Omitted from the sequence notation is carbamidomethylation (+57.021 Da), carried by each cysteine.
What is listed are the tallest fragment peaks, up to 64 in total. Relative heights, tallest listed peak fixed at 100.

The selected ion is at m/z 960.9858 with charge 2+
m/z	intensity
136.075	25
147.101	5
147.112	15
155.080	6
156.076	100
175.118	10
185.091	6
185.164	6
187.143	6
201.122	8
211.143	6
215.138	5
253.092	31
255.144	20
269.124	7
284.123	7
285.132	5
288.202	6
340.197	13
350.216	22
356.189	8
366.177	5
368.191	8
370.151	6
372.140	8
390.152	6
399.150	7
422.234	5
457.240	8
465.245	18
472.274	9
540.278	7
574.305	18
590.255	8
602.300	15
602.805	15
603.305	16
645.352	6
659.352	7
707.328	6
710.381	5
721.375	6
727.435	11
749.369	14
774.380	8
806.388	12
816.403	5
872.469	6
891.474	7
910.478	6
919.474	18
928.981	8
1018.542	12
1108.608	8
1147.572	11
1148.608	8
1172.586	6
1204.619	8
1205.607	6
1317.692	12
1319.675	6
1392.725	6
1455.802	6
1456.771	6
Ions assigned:
  156.076 y1
  255.144 y2
  356.189 y3
  457.240 y4
  774.380 y7
  1172.586 y11
  1319.675 y12
  350.216 b3
  465.245 b4
  602.300 b5
  749.369 b6
  806.388 b7
  919.474 b8
  1018.542 b9
  1147.572 b10
  574.305 b10++
  1204.619 b11
  602.805 b11++
  1317.692 b12
  659.352 b12++
  540.278 y5-CH4SO
  710.381 y7-CH4SO
  1392.725 y13-CH4SO
  185.164 a2
  721.375 a6
  891.474 a8
  928.981 precursor-CH4SO++
  201.122 int TV
  253.092 int HD
  285.132 int HF
  366.177 int IHD
  390.152 int HDH
  603.305 b11++ isotope
Sequence: VIHDHFGIVEGLM[Oxidation]TTVH
Conf.: high, 99%
PTMs: oxidation on M13
Chemical formula: C86H133N23O25S
Calculated monoisotopic mass: 1919.9564 Da
Share of listed intensity explained: 65%
Precursor neutral mass: 1919.957 Da
Specificity: one end was not made by the enzyme

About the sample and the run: This sample is of Sus scrofa domesticus origin. The sample was digested using trypsin. The instrument was Q Exactive, and the fragmentation method was HCD.